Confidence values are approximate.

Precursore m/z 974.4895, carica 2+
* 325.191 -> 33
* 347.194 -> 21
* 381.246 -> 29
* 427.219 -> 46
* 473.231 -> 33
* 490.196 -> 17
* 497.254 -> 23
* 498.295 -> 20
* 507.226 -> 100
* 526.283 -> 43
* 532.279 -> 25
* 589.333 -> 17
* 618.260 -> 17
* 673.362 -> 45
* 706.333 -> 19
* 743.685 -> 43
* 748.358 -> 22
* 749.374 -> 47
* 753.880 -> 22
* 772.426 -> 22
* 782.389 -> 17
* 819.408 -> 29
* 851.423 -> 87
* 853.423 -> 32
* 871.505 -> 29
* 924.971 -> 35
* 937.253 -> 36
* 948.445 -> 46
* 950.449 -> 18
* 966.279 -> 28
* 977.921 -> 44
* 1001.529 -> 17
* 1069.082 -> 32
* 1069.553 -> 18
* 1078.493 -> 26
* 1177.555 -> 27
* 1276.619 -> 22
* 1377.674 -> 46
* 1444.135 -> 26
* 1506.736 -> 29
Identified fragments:
347.194 → y3 +AEK
507.226 → y4 +C[+57.0215]
748.358 → y6 +IQ
819.408 → y7 +A
948.445 → y8 +E
851.423 → y15++
924.971 → y16++ +F
673.362 → b6
772.426 → b7 +V
871.505 → b8 +V
490.196 → y4-NH3
618.260 → y5-NH3
427.219 → int PVET
Peptide call: VFPVETVVEEAIQC[+57.0215]AEK
ID confidence: 0.99
Mass error: -0.8 ppm
Explained intensity: 40%
Backbone bonds with an ion: 10 of 16
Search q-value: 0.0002
Protein match: Enoyl-CoA hydratase, mitochondrial (JEQ12_011796, A0A6P7DD85)
Position in protein: 212-228
Protein's organism: Ovis aries
Order taken from the database: P3-T6, I12-Q13, A15-K17

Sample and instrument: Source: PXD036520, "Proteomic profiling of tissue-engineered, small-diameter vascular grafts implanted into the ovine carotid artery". The sample analysed here came from Ovis aries. For digestion, trypsin was used. The measurements were made on timsTOF Pro.